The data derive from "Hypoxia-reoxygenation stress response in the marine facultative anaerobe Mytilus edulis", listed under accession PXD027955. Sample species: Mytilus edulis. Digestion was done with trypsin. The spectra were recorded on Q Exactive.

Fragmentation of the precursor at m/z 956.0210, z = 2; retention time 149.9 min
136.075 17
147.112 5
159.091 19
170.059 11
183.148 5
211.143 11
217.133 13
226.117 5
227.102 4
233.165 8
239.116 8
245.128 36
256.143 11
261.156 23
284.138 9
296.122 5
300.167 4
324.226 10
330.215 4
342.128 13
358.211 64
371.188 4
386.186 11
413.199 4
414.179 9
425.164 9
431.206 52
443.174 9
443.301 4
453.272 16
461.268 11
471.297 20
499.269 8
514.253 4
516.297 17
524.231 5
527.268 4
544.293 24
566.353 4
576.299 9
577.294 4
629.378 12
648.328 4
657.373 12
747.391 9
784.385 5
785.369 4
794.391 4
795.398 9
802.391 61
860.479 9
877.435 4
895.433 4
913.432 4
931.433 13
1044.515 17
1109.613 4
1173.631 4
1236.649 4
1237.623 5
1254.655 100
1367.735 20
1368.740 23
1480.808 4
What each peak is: [(147.112, "y1"), (159.091, "imm. W"), (183.148, "internal-LP-28"), (211.143, "internal-LP"), (217.133, "internal-PF-28"), (227.102, "internal-EP"), (245.128, "internal-PF"), (256.143, "a2"), (261.156, "y2"), (284.138, "b2"), (324.226, "internal-ILP"), (342.128, "internal-PED"), (358.211, "internal-PFI"), (413.199, "b3-18"), (431.206, "b3"), (443.174, "internal-PEDT"), (453.272, "internal-PILE"), (461.268, "y4"), (471.297, "internal-PFIL"), (514.253, "y9-17(2+)"), (516.297, "a4"), (544.293, "b4"), (576.299, "y5"), (629.378, "a5"), (657.373, "b5"), (784.385, "y7-18"), (785.369, "y7-17"), (802.391, "y7"), (931.433, "y8"), (1044.515, "y9"), (1236.649, "y11-18"), (1237.623, "y11-17"), (1254.655, "y11"), (1367.735, "y12"), (1368.740, "y12 M+1"), (1480.808, "y13")]
Best candidate: WPFILPILEPEDTVNK 0.99
Molecular formula: C92H139N19O25
Mass error: +4.4 ppm
Cleavages seen: 11 of 15
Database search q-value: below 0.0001
Taxon: Mytilus edulis
Observed mass: 1910.027 Da